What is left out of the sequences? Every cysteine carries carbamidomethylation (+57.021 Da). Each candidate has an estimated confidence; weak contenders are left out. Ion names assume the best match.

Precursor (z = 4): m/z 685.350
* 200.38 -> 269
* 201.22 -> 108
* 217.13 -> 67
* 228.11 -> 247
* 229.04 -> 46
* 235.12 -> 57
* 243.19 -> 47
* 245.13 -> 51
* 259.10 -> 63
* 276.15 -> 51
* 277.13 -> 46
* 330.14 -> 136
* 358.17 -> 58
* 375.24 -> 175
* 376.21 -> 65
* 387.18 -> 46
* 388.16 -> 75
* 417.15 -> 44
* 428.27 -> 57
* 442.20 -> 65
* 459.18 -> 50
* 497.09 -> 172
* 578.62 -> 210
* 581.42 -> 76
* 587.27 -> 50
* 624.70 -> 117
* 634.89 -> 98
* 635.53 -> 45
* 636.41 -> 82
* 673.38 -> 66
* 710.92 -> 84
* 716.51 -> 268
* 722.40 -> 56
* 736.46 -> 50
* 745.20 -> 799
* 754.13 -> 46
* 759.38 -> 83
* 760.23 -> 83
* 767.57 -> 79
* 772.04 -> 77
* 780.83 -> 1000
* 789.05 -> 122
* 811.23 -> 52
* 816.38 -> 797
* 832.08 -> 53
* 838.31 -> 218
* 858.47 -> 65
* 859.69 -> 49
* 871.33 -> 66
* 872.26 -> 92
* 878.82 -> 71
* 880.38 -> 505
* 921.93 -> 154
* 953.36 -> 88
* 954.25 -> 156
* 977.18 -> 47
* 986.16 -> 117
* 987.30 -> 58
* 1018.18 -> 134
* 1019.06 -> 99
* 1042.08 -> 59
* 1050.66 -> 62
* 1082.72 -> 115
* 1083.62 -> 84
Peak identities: 442.20 = y4; 428.27 = y8^2+; 578.62 = y10^2+; 634.89 = y11^2+; 716.51 = y12^2+; 745.20 = y13^2+; 780.83 = y14^2+; 880.38 = y16^2+; 953.36 = y17^2+; 1018.18 = y18^2+; 1082.72 = y19^2+; 789.05 = y21^3+; 228.11 = b2; 375.24 = b3; 986.16 = b17^2+; 358.17 = b3-17; 497.09 = y13^3+ or y9^2+; 816.38 = y15^2+ or b7-17; 376.21 = b3 iso1
Rank 1: NLFSLEEM(ox)QAAGYIYHSIGRPAVR [confident]
Modified residues: oxidation on M8 | Elemental formula: C122H188N34O36S | Calculated mass: 2737.3646 Da | Intensity explained: 59% | Cleavages seen: 14 of 23 | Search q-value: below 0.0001 | Protein's organism: Bacillus subtilis | Precursor neutral mass: 2737.371 Da

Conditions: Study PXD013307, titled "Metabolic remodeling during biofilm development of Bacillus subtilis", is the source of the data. Sample: Bacillus subtilis subsp. subtilis NCIB 3610 = ATCC 6051 = DSM 10. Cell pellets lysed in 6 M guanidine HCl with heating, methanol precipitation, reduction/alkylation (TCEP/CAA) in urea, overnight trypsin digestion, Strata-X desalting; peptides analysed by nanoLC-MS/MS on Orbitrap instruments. The sample: strain: NCIB 3610; material: pellicle biofilm cells; time: 28 h. Protease for the digest: trypsin. Fragmented using HCD. Fragment m/z values are accurate only to about 0.5.